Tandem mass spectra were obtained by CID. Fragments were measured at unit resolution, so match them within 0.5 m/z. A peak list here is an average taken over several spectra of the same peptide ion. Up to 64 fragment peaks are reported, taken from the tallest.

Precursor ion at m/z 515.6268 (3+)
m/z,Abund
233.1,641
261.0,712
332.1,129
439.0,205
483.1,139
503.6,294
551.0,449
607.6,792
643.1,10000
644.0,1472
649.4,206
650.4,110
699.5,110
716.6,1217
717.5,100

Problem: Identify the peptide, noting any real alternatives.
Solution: LFALSHFMQPLLK (confident)

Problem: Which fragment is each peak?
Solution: y7^2 439.0, y9^2 551.0, y10^2 607.6, y11^2 643.1, y12^2 716.6, b2 261.0, a2 233.1

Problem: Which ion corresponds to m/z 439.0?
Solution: Ion y7^2 is the peak at m/z 439.0: the last 7 residues (FMQPLLK), charge 2+.

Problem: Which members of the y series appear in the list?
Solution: y7, y9, y10, y11 and y12.